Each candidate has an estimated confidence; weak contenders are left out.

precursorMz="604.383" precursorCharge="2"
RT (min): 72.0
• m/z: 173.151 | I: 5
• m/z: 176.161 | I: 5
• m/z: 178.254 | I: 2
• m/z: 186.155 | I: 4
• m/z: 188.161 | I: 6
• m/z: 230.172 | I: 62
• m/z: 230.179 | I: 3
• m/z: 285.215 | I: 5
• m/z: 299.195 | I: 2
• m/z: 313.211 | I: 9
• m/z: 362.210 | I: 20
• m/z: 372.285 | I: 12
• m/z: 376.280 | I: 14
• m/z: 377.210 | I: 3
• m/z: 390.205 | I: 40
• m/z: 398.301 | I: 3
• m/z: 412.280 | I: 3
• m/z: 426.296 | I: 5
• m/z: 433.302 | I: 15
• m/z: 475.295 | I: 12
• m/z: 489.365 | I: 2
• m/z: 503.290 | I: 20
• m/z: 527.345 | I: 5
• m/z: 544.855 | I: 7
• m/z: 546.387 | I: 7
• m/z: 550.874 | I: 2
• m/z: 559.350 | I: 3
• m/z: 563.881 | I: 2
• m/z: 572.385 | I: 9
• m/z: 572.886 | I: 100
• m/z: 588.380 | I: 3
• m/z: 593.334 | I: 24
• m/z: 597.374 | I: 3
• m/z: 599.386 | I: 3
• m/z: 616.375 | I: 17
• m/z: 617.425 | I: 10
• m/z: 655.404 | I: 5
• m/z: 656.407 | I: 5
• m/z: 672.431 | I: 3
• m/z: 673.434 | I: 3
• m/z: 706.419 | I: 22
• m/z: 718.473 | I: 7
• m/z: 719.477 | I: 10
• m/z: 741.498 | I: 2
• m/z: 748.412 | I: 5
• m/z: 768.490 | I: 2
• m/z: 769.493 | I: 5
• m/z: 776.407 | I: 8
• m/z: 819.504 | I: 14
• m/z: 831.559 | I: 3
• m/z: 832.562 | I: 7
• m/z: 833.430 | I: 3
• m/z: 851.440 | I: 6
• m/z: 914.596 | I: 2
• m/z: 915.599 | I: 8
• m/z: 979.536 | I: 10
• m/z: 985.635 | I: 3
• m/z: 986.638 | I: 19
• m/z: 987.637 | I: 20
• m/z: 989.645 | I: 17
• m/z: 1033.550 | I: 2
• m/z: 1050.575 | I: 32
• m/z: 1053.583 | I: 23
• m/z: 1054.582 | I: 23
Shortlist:
* [TMT6plex]-M[Oxidation]ITAGLK[TMT6plex] (0.90)
Mods: a TMT 6/10/11-plex tag on the N-terminus, oxidation on M1 and a TMT 6/10/11-plex tag on K7 | Chemical formula: C48[13C]8H100N10[15N]2O14S | Theoretical neutral mass: 1206.7412 Da | Share of listed intensity explained: 19% | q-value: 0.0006 | Species: Desulfitobacterium hafniense | Precursor neutral mass: 1206.751 Da | Residues the ladder does not order: none
Fragment assignments:
mz,ion
376.280,y1+
489.365,y2+
546.387,y3+
617.425,y4+
718.473,y5+
831.559,y6+
377.210,b1+
426.296,b2-CH4SO+
527.345,b3-CH4SO+
655.404,b5-CH4SO+
768.490,b6-CH4SO+
572.385,p-CH4SO++
230.172,tag ion

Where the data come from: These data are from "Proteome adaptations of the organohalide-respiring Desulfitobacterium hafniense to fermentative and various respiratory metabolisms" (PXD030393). This one is from Desulfitobacterium hafniense DCB-2. Digestion: trypsin. How were the spectra acquired? On Orbitrap Fusion Lumos, using HCD.